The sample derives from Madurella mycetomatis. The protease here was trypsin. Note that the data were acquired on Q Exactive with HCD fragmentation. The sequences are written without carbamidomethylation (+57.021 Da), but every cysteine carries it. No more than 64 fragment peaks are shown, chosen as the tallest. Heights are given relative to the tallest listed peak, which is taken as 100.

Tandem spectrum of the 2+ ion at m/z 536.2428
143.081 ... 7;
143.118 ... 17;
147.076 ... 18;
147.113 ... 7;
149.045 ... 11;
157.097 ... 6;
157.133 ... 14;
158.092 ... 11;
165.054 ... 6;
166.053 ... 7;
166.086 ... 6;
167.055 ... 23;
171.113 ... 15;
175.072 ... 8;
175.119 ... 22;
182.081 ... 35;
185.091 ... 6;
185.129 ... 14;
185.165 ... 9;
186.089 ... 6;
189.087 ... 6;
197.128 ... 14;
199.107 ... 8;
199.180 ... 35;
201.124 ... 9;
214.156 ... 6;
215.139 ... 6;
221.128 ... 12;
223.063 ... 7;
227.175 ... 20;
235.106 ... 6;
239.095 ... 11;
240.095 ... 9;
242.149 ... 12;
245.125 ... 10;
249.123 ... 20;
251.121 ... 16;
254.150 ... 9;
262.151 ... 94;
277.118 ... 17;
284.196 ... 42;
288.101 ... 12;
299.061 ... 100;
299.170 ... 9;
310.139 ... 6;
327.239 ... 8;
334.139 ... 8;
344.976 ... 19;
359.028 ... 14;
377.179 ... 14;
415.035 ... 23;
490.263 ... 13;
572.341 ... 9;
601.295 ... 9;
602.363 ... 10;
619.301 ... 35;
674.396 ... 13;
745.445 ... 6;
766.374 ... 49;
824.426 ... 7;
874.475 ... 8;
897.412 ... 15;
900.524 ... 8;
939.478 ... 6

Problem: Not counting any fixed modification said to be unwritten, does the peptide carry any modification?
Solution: The answer is no.

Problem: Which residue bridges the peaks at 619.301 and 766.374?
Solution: The separation is 147.073, consistent with phenylalanine (F) at residue mass 147.068.

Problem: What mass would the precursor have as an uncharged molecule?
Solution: 1070.471 Da, which is the difference m/z − 1.00728 multiplied by 2.

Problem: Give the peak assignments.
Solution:
m/z 175.119: y1 +R
m/z 262.151: y2 +S
m/z 377.179: y3 +D
m/z 490.263: y4 +L
m/z 619.301: y5 +E
m/z 766.374: y6 +F
m/z 897.412: y7 +M
m/z 175.072: b2 +SS
m/z 158.092: y1-NH3
m/z 245.125: y2-NH3
m/z 601.295: y5-H2O
m/z 288.101: b3-H2O
m/z 147.076: a2

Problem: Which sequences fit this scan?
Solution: SSMFELDSR
P(correct): 0.99

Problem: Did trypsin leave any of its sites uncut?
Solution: No, none.

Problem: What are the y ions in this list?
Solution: y1, y2, y3, y4, y5, y6 and y7.

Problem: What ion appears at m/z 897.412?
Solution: At m/z 897.412 the ion is y7, which denotes the last 7 residues (MFELDSR), charge 1+.

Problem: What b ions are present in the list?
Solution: b2.